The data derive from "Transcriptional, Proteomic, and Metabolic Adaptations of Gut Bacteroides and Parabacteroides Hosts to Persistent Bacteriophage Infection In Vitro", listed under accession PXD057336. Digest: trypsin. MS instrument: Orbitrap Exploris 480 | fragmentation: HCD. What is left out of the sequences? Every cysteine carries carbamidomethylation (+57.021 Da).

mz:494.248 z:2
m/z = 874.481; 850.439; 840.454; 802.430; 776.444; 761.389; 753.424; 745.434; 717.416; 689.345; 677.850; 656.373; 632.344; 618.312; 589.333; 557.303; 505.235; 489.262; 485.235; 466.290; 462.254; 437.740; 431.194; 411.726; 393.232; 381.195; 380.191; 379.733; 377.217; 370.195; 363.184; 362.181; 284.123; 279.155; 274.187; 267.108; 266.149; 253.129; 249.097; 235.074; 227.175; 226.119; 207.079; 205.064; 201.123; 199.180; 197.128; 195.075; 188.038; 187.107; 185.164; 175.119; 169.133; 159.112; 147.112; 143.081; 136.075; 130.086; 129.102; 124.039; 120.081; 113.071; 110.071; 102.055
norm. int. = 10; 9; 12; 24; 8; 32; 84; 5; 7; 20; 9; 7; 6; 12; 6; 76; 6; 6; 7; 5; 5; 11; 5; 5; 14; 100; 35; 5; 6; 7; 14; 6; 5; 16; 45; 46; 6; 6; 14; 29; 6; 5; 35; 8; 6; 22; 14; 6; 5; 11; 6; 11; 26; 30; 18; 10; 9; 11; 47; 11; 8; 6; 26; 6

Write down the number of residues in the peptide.
9 residues in total.

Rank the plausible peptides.
M[+15.9949]SPVPADVR (high, 99%)

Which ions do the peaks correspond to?
y7+ (753.424); y5+ (557.303); y2+ (274.187); a2+ (207.079); b2+ (235.074); y5++ (279.155); y8+ (840.454); y1+ (175.119); y6+ (656.373); y7++ (377.217); y8-H2O++ (411.726); b4+ (431.194); int PAD (284.123)

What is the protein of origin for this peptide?
Pyruvate carboxylase subunit B (BT_1697, Q8A728, Bacteroides thetaiotaomicron), residues 92 to 100; it is shared, with other genes numbering 12.